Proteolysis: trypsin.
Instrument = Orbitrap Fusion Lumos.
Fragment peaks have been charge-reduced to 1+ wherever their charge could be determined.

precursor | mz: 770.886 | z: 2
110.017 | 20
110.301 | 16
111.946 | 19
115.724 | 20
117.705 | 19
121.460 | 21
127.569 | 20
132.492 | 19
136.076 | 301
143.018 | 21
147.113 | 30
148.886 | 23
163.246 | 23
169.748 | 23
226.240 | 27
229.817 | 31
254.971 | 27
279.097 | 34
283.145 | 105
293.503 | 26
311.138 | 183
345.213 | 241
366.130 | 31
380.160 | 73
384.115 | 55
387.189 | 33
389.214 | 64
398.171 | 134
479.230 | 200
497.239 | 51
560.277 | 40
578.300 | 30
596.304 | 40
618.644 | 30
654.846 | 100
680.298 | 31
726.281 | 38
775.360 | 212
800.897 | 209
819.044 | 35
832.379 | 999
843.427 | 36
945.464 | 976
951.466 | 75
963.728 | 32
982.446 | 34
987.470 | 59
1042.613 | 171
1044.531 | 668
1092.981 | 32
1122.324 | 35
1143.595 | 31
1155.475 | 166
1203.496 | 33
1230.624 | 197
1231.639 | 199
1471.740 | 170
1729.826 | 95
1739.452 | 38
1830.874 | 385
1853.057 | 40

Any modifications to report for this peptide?
No, there is none to report.

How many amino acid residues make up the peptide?
Peptide length = 14 residues.

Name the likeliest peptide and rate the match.
YFSVVIGGDDVQNK
Confidence: confident

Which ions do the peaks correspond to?
147.11 [y1], 389.21 [y3], 775.36 [y7], 832.38 [y8], 945.46 [y9], 1044.53 [y10], 1143.60 [y11], 1230.62 [y12], 311.14 [b2], 398.17 [b3], 497.24 [b4], 596.30 [b5], 380.16 [b3-H2O], 479.23 [b4-H2O], 578.30 [b5-H2O], 283.15 [a2], 136.08 [imm(Y)]